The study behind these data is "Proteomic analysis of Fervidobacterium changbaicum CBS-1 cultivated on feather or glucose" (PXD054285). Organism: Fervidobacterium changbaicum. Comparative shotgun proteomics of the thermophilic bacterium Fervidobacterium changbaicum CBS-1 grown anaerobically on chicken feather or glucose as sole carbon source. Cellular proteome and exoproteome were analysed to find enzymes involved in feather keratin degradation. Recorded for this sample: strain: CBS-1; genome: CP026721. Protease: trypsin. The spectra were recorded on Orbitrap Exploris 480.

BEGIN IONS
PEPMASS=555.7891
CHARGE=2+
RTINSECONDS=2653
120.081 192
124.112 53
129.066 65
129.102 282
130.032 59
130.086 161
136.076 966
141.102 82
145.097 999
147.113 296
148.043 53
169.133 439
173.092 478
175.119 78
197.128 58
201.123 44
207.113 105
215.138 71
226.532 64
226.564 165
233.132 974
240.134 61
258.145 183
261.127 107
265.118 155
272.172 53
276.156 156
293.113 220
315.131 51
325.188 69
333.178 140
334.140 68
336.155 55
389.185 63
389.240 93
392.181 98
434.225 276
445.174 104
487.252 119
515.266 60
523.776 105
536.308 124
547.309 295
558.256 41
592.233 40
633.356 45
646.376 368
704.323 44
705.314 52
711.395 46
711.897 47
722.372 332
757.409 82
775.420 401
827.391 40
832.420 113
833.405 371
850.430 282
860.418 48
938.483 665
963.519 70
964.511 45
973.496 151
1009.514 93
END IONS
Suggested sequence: TAYEVLTGEK
Posterior probability: 0.50
Lower-ranked matches: TAYEVITGEK, 0.50
Measured neutral mass: 1109.564 Da
Annotated peaks (top candidate):
- a2, 145.097
- imm Y, 136.076
- y8, 938.483
- b2, 173.092
- y7, 775.420
- y6, 646.376
- y1, 147.113
- y5, 547.309
- y1-H2O, 129.102
- y4, 434.225
- internal YE, 293.113
- y2-H2O, 258.145
- y1-NH3, 130.086
- y2, 276.156
- internal YE-CO, 265.118
- y3, 333.178
- internal YEV, 392.181
- y9, 1009.514
- y7-H2O, 757.409
- internal LT, 215.138
- internal LT-H2O, 197.128
- b3, 336.155
Looks chimeric with: M[Oxidation]IQGEFLEK [z=2] - b2 261.127, b3 389.185, y3 389.240, y4 536.308, y6 722.372, y7 850.430, y8 963.519